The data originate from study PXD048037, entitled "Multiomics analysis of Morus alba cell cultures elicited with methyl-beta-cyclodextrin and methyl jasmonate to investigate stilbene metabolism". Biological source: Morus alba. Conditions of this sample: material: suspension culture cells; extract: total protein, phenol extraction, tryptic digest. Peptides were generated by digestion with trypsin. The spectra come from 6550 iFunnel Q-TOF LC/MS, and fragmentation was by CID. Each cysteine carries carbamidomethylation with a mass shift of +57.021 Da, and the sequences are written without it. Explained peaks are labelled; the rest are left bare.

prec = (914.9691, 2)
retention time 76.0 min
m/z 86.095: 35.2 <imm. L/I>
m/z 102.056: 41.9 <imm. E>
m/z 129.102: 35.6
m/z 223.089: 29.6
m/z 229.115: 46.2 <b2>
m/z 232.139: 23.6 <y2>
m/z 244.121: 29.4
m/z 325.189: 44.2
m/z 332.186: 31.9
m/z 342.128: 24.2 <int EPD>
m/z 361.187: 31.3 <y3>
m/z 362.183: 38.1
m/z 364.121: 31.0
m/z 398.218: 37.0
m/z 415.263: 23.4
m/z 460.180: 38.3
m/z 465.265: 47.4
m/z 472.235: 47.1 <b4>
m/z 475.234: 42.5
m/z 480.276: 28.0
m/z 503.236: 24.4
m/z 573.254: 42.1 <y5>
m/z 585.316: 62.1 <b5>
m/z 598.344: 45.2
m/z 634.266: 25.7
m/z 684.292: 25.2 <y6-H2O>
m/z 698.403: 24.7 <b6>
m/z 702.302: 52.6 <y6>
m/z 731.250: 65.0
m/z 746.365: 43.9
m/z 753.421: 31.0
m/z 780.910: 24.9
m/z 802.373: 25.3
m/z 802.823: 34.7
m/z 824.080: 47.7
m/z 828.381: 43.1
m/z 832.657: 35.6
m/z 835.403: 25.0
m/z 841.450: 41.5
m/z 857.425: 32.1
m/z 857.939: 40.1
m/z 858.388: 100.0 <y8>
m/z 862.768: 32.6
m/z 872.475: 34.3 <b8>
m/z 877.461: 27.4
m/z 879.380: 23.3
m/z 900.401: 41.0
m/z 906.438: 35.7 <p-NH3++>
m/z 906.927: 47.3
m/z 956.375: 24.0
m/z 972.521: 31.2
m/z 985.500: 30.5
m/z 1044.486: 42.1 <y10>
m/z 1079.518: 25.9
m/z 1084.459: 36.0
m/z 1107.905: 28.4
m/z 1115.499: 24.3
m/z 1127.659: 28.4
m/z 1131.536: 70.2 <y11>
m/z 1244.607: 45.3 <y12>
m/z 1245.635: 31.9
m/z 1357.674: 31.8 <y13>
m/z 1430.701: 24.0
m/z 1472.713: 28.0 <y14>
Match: DLKDILSSVGVEPDEGR [0.99]
Mods: none | Calculated monoisotopic mass: 1827.9214 Da | Mass error: +1.2 ppm | Intensity explained: 36% | Backbone bonds with an ion: 12 of 16 | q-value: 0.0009 | Protein: 60S acidic ribosomal protein P2B (L484_009000, W9QTA2) | Residues: 22-38 | Precursor neutral mass: 1827.924 Da